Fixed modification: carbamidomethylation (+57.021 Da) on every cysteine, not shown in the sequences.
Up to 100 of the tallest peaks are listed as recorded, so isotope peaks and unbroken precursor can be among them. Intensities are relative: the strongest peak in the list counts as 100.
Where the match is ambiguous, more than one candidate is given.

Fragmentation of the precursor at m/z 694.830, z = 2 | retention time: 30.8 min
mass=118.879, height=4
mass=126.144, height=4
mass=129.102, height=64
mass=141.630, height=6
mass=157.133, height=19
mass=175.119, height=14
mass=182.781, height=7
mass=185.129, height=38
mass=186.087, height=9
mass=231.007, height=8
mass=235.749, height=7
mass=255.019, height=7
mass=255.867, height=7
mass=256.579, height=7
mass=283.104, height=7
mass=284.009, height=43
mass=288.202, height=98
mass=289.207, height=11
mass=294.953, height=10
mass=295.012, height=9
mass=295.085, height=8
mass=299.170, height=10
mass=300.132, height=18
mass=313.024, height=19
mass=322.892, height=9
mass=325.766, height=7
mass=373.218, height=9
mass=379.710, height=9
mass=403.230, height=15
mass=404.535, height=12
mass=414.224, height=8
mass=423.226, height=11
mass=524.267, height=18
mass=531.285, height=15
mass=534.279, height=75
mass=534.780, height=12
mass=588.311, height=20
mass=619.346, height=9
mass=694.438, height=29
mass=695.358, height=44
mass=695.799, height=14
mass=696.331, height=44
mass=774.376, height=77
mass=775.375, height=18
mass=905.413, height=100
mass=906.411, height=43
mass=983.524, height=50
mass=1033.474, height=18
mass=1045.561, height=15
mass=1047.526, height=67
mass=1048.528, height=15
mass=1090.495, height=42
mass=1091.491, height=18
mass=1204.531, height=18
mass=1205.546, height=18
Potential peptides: {"LANGQMNEQDIR": 0.99}
Modified residues: none | Backbone bonds with an ion: 9 of 11 | From protein: Dual specificity mitogen-activated protein kinase kinase 5 (MAP2K5, Q13163) | Protein positions: 156-167 | Observed mass: 1387.645 Da | Residues the ladder does not order: L1-A2, N7-E8
Fragment annotation:
905.413 → y_7
288.202 → y_2
774.376 → y_6
906.411 → y_7 13C
1090.495 → y_9
185.129 → b_2
157.133 → a_2
1091.491 → y_9 13C
1033.474 → y_8
300.132 → int. NGQ
1204.531 → y_10
775.375 → y_6 13C
531.285 → y_4
403.230 → y_3
175.119 → y_1
289.207 → y_2 13C
299.170 → b_3
186.087 → int. AN

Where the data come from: The sample was obtained from Homo sapiens. MS/MS fragmentation: HCD.